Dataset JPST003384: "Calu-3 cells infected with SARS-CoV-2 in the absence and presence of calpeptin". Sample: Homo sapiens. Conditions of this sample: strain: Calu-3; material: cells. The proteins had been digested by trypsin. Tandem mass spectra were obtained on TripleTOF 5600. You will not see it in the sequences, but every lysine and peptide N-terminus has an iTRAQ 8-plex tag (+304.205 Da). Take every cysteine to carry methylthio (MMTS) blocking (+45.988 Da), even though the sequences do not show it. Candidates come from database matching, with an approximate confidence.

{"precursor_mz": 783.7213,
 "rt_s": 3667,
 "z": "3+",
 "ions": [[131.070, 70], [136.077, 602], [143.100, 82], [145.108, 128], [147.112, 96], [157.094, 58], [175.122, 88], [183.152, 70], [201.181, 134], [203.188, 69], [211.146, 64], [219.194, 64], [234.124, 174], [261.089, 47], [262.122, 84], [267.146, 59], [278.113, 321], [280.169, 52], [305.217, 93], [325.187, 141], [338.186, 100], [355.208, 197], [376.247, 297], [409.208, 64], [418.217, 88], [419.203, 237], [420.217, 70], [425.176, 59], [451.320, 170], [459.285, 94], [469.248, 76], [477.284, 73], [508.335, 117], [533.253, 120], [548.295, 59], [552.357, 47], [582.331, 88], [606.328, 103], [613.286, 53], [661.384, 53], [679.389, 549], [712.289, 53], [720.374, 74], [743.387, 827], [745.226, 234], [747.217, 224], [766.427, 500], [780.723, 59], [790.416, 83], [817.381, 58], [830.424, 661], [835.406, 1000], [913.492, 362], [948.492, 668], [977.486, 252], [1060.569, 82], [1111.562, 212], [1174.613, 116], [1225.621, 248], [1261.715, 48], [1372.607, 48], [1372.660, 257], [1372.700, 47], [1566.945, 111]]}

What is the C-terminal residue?
R = arginine.

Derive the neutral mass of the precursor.
Result 2348.142 Da; calc: (m/z − 1.00728) × 3.

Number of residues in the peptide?
17 residues.

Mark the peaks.
835.41 b5 | 743.39 y6 | 948.49 b6 | 830.42 y7 | 136.08 Y immonium | 679.39 y6-CH4SO | 913.49 y8-CH4SO | 278.11 int(YN) | 376.25 b1 | 1372.66 b9 | 977.49 y8 | 1225.62 b8 | 419.20 y3 | 1111.56 b7 | 355.21 y3-CH4SO | 325.19 int(PLN) | 533.25 y4 | 459.29 b2-H2O | 175.12 y1 | 582.33 y5-CH4SO | 469.25 y4-CH4SO | 720.37 b4 | 211.15 int(PL)

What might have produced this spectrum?
ATENDIYNFFSPLNPM[Oxidation]R
How sure: confident
Other contenders: none

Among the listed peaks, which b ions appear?
b1, b4, b5, b6, b7, b8 and b9.

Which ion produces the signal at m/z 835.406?
m/z 835.406 is identified as b5, representing the first 5 residues (ATEND), charge 1+.

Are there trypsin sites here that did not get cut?
Missed sites: 0.

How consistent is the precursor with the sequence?
The computed m/z is 783.7211; the error is therefore +0.3 ppm.